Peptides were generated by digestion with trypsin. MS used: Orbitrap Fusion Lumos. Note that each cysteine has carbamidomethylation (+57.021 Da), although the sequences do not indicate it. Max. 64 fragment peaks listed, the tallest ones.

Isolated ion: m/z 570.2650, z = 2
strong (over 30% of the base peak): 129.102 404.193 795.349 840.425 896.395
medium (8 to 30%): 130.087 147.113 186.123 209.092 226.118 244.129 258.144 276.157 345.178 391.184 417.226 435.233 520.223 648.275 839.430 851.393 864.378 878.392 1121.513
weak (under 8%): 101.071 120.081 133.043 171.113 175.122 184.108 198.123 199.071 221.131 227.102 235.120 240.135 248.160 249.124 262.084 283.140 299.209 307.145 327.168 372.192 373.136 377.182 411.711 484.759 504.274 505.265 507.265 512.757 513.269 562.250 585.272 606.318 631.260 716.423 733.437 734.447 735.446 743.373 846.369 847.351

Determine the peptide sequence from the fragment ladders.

At charge 2+, a precursor m/z of 570.2650 gives a neutral mass of 1138.515 Da.

y series (read from the C-terminus; start 19.018, water plus a proton):
y1 147.113: +128.095 = K
y2 276.157: +129.044 = E
y3 391.184: +115.027 = D
y4 520.223: +129.039 = E
y5 648.275: +128.052 = Q
y6 795.349: +147.074 = F
y7 896.395: +101.046 = T
Going from the last y ion to the whole peptide (MH+): 243.13 = a gap that could be D + K, or R + S

The b series goes from the N-terminus, and its starting value is a proton (1.007):
b2 244.129: +243.122 = a gap that could be D + K, or R + S
b3 345.178: +101.049 = T
b? 864.378: +519.200 = a stretch that the mass alone does not identify
What remains between the final b ion and the whole peptide (MH+, less water)? 257.13 = a gap that could be A + W, or E + K, or R + T

That gives [243.122 Da]TFQEDEK; these steps do not settle the rest.

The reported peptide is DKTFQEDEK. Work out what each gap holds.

Gap 243.122 -> DK (243.122)
The peptide's calculated mass is 1138.514 Da.

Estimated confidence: high
Ion assignments:
m/z 129.102: y1-H2O
m/z 896.395: y7
m/z 795.349: y6
m/z 258.144: y2-H2O
m/z 226.118: b2-H2O
m/z 276.157: y2
m/z 147.113: y1
m/z 520.223: y4
m/z 244.129: b2
m/z 864.378: b7
m/z 878.392: y7-H2O
m/z 130.087: y1-NH3
m/z 648.275: y5
m/z 391.184: y3
m/z 345.178: b3
m/z 631.260: y5-NH3
m/z 512.757: y8²⁺
m/z 327.168: b3-H2O
m/z 227.102: b2-NH3
m/z 846.369: b7-H2O
m/z 221.131: int. TF-CO
m/z 373.136: int. QED
m/z 249.124: int. TF
m/z 120.081: immonium F
m/z 377.182: int. TFQ
m/z 101.071: immonium Q
m/z 847.351: b7-NH3